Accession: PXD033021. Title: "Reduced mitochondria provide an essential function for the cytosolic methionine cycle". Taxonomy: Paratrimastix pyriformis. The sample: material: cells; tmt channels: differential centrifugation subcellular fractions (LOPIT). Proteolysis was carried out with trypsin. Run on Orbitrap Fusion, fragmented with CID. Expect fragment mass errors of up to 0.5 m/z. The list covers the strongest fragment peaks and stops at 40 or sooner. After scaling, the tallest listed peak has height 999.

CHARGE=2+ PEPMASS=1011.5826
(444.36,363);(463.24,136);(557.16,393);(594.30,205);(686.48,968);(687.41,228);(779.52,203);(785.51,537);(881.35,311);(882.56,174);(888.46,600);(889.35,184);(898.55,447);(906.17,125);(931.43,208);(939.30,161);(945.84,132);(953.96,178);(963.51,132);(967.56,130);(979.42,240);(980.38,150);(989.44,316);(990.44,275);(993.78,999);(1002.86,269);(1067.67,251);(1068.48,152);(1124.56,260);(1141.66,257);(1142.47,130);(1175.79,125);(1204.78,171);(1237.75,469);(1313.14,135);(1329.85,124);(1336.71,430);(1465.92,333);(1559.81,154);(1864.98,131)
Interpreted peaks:
mz,ion
444.36,b2
463.24,y2
594.30,y3
686.48,b4
687.41,b4 M+1
785.51,b5
881.35,y6
898.55,b6
1002.86,precursor-18^2
1124.56,y8
1141.66,b8
1142.47,b8 M+1
1237.75,y9
1329.85,b10
1336.71,y10
1465.92,y11
1559.81,b12
Proposed peptide: [+229.1629]-TLIEVLNESTVMSK[+229.1629] (confidence 99%)
PTMs: a TMT 6/10/11-plex tag on the N-terminus and a TMT 6/10/11-plex tag on K14 | Monoisotopic mass: 2021.1484 Da | Matched intensity: 50% | Source protein: Serine/threonine-protein kinase CTR1 (PAPYR_3744, A0ABQ8ULF4) | Position in protein: 450-463 | Order not shown by the fragments: T1-L2, N7-E8, S9-T10, S13-K14